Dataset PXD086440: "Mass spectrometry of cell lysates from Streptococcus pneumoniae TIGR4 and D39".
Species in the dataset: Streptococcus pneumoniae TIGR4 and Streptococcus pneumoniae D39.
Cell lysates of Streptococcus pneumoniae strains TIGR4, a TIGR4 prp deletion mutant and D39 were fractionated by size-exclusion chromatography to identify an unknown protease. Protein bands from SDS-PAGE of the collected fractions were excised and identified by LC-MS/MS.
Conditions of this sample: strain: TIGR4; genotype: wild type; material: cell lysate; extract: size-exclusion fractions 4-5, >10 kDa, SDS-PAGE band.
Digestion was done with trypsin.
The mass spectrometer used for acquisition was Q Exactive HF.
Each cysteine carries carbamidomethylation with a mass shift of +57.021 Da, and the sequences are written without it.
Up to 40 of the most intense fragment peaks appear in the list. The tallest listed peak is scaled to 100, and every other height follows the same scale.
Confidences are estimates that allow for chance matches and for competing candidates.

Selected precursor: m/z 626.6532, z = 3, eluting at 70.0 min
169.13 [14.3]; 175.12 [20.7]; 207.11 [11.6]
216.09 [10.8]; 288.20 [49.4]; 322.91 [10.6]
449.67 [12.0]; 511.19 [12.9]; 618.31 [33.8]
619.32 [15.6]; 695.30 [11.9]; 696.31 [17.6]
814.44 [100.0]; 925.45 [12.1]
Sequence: SFEM(ox)IALQQPVSQDLR - strong, 90%
Calculated mass: 1876.9353 Da
Error: +1.3 ppm
Bonds covered: 5 of 15
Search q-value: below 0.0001
Source protein: Phosphate-specific transport system accessory protein PhoU (SPD_1227, A0A0H2ZMB2)
Protein positions: 64-79
Assignments:
169.13 [14.3] <n/a>; 175.12 [20.7] <y1>; 207.11 [11.6] <a2>
216.09 [10.8] <n/a>; 288.20 [49.4] <y2>; 322.91 [10.6] <n/a>
449.67 [12.0] <n/a>; 511.19 [12.9] <b4>; 618.31 [33.8] <n/a>
619.32 [15.6] <n/a>; 695.30 [11.9] <b6>; 696.31 [17.6] <n/a>
814.44 [100.0] <y7>; 925.45 [12.1] <n/a>